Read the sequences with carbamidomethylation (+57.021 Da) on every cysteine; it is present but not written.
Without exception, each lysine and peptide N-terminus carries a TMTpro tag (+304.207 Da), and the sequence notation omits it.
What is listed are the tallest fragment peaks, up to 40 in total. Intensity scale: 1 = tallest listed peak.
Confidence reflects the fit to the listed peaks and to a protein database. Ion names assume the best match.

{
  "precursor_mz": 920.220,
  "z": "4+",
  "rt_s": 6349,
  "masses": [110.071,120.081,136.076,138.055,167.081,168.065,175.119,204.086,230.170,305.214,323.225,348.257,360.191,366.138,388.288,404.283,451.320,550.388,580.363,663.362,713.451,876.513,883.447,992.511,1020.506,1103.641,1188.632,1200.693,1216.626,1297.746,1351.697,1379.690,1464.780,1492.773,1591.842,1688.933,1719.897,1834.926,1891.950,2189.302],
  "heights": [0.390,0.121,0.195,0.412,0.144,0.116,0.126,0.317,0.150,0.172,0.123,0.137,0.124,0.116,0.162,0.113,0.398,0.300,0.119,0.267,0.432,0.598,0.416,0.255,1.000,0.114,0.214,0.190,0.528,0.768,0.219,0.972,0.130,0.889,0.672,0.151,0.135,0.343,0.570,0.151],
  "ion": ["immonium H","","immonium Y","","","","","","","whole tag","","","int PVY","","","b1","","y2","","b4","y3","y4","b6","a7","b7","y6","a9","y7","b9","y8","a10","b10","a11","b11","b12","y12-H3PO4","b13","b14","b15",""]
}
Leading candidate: VSGDYGHPVYIVQDGPPQS(ph)PPNIYYKV - very strong, 99%
Chemical formula: C155[13C]14H252N35[15N]4O50P | Calculated monoisotopic mass: 3676.8464 Da | Intensity explained: 80% | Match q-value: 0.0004 | Protein match: Ephrin B3 (Efnb3, A0ABK0LLF6) | Species: Rattus norvegicus | Order not shown by the fragments: S2-D4, Y5-G6, P8-V9, P16-S19, N22-I23, K26-V27

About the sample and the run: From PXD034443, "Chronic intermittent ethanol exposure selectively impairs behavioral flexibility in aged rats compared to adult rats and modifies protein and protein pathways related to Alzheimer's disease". Sample species: Rattus norvegicus. Sample details: material: hippocampus; time: aged (70 weeks old at start); extract: phosphopeptide enrichment; tmt mix: ethanol gavage and water gavage rats; fraction: 4. Digestion: trypsin. Instrument used: Q Exactive HF.